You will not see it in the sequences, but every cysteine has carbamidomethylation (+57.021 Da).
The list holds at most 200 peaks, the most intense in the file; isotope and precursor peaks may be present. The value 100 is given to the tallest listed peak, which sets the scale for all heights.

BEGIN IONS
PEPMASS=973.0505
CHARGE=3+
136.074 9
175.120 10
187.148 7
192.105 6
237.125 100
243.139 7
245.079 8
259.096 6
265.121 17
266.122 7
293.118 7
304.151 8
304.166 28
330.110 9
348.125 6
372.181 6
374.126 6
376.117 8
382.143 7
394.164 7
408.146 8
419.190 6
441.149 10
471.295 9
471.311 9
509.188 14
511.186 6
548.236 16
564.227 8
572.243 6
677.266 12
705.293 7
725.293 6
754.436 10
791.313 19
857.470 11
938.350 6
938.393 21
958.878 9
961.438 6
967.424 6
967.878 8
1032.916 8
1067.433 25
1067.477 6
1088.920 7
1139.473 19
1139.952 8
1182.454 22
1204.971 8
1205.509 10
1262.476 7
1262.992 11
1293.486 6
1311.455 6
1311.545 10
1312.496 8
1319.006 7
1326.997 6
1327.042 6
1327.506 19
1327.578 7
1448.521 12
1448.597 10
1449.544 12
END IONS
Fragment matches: Imm-Y = 136.074; y1 = 175.120; a2 = 237.125; internal-ED = 245.079; internal-EE = 259.096; b2 = 265.121; b2 13C = 266.122; y2 = 304.166; internal-DMT = 348.125; internal-LEE = 372.181; internal-EDM = 376.117; b3 = 394.164; y3 = 419.190; b4 = 509.188; y4 = 548.236; y5 = 677.266; y6 = 791.313; y7 = 938.393; y15-H2O++ = 958.878; y15++ = 967.878; y8 = 1067.433; y18++ = 1139.473; y9 = 1182.454; y19++ = 1204.971; y20++ = 1262.476; y10-H2O = 1293.486; y21++ = 1327.042
Plausible peptides: {"TYEDMTLEELEDHEDEFNEEDER": "secure, 99%"}
Modified residues: none | Molecular formula: C120H173N29O54S | Cleavages seen: 14 of 22 | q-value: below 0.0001 | Species: Homo sapiens | Precursor neutral mass: 2916.130 Da

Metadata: Sample: Homo sapiens. Digestion was done with trypsin. Run on TripleTOF 5600.